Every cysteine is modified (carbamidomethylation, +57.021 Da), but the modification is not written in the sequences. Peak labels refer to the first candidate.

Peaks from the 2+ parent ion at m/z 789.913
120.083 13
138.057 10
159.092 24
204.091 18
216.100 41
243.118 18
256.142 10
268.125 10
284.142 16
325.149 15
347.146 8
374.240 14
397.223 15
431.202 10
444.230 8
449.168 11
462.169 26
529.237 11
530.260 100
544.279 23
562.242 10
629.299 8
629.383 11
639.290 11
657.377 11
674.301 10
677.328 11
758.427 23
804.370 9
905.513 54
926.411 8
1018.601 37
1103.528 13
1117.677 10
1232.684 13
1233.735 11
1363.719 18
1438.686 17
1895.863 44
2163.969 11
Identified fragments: 374.240 (y3 +NKL) | 629.383 (y6 +GVV) | 758.427 (y7 +E) | 905.513 (y8 +F) | 1018.601 (y9 +L) | 1117.677 (y10 +V) | 1232.684 (y11 +D) | 1363.719 (y12 +M) | 216.100 (b2 +TN) | 347.146 (b3 +M) | 462.169 (b4 +D) | 674.301 (b6 +VL) | 804.370 (b7-17) | 120.083 (immonium F)
Sequence: TNMDVLFEGVVNKL (prob. 0.99)
Modified residues: none | Monoisotopic mass: 1577.8123 Da | Share of listed intensity explained: 39% | Source protein: Serpin-2 (A0A1Z5LA30) | Taxon: Ornithodoros moubata | Measured neutral mass: 1577.811 Da | Order not fixed by the main ion series: T1-N2, G9-V11, N12-L14

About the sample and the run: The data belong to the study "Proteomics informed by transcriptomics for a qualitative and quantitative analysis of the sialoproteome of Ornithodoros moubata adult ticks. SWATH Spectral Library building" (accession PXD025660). The sample originates from Ornithodoros moubata. Recorded for this sample: material: saliva; time: adult, newly moulted, 4 months old; treatment: pilocarpine-stimulated salivation. Enzymatic digestion was performed using trypsin. MS used: TripleTOF 6600.